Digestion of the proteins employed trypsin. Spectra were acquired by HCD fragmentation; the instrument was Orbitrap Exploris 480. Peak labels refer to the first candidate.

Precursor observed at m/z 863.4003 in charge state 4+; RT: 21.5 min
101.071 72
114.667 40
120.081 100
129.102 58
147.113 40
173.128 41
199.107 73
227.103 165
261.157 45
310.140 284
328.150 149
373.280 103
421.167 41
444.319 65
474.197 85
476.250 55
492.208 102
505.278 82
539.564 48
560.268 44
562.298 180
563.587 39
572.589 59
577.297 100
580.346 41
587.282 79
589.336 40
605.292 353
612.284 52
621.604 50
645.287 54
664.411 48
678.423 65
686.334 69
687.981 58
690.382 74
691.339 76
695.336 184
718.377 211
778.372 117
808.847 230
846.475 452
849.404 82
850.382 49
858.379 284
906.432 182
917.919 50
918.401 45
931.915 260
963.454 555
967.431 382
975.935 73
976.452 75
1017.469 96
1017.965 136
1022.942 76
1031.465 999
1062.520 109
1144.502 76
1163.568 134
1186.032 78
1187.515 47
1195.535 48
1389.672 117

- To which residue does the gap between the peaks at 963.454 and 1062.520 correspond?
  Here the gap is 99.066, a match for valine (V) with its residue mass of 99.068.

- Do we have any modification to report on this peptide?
  Modifications to report: none.

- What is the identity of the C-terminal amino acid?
  It is lysine (K).

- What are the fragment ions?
  147.113: y1 +K; 261.157: y2 +N; 505.278: y4 +PF; 562.298: y5 +G; 691.339: y6 +E; 778.372: y7 +S; 849.404: y8 +A; 906.432: y9 +G; 963.454: y10 +G; 1062.520: y11 +V; 1163.568: y12 +T; 1389.672: y14 +PE; 695.336: y14++; 808.847: b14++; 539.564: b14+++; 858.379: b15++ +V; 572.589: b15+++; 931.915: b16++ +F; 621.604: b16+++; 967.431: b17++ +A; 645.287: b17+++; 1031.465: b18++ +Q; 687.981: b18+++; 1144.502: b20++ +PE; 129.102: y1-H2O; 686.334: y14-H2O++; 1022.942: b18-NH3++; 1186.032: b21-H2O++; 199.107: int PE-CO; 227.103: int PE; 310.140: int PET-H2O; 328.150: int PET; 101.071: imm Q; 120.081: imm F

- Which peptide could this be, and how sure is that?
  NAEQQERHEQHGGDVFAQPETVGGASEGPFNK (very strong, 99%)

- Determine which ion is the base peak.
  The peak at m/z 1031.465 is b18++: the first 18 residues (NAEQQERHEQHGGDVFAQ), charge 2+.

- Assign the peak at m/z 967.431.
  m/z: 967.431 | Ion: b17++ | Description: the first 17 residues (NAEQQERHEQHGGDVFA), charge 2+

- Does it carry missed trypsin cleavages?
  It contains 1, located after R7.

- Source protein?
  Uncharacterized protein (Amuc_1129, B2UR70), residues 133 to 164.